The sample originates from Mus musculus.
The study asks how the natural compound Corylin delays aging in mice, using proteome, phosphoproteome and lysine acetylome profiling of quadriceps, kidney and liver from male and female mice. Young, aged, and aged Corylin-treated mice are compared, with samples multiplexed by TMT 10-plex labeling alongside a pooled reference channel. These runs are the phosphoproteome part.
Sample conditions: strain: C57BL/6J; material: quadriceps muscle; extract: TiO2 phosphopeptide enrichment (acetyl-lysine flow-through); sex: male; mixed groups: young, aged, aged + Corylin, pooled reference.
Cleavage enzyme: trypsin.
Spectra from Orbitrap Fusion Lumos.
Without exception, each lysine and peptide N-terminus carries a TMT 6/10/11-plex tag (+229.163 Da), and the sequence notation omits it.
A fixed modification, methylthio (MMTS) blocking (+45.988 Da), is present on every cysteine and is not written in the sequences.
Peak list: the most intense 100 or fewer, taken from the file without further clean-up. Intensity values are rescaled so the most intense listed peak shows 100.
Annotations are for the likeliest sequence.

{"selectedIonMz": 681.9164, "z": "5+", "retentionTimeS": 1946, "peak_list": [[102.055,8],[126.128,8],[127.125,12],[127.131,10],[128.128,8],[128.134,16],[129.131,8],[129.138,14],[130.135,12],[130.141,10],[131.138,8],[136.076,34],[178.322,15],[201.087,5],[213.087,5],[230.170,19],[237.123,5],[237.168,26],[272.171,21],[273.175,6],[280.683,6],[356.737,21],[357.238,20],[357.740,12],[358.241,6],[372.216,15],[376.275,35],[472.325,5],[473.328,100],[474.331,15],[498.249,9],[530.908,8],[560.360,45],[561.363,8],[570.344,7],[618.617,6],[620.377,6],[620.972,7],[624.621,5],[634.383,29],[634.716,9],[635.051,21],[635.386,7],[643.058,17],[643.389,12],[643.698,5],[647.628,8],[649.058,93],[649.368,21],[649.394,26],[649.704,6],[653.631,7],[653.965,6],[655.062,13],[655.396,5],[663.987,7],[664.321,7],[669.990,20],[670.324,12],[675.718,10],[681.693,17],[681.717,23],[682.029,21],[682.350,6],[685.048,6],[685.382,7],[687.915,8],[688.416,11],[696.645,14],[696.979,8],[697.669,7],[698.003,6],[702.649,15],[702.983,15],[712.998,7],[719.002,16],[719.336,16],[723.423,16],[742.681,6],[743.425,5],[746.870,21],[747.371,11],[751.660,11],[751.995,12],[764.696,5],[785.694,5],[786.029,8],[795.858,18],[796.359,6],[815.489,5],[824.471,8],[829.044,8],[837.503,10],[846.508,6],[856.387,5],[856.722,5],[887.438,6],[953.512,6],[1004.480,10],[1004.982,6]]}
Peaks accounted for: y1 376.275, y2 473.328, y2(2+) 237.168, y3 560.360, y3(2+) 280.683, y4 723.423, y5 824.471, y6 953.512, b4 743.425, b4(2+) 372.216, b10(2+) 795.858, b10(3+) 530.908, b15(3+) 702.649, b16(3+) 751.660, y3-NH3(2+) 272.171, b10-H3PO4(2+) 746.870, b15-H3PO4(2+) 1004.480, E immonium 102.055, Y immonium 136.076, tag ion 230.170, reporter ion 126.128, reporter ion 127.125, reporter ion 127.131, reporter ion 128.128, reporter ion 128.134, reporter ion 129.131, reporter ion 129.138, reporter ion 130.135, reporter ion 130.141, reporter ion 131.138, y2 M+1 474.331, y3 M+1 561.363, b15(3+) M+1 702.983, b10-H3PO4(2+) M+1 747.371, b16(3+) M+1 751.995, b10(2+) M+1 796.359, b15-H3PO4(2+) M+1 1004.982
Best candidate: IERDS[Phospho]REHEEPTTSEM[Oxidation]AEETYSPK
Estimated confidence: very high
Other possibilities: none
Calculated monoisotopic mass: 3404.5485 Da; Explained intensity: 46%; Backbone bonds with an ion: 10 of 23; From protein: Insulin-like growth factor-binding protein 5 (Igfbp5, Q07079); Taxon: Mus musculus; Observed mass: 3404.546 Da; Residues the ladder does not order: I1-D4, S5-E10, P11-E15, A17-E18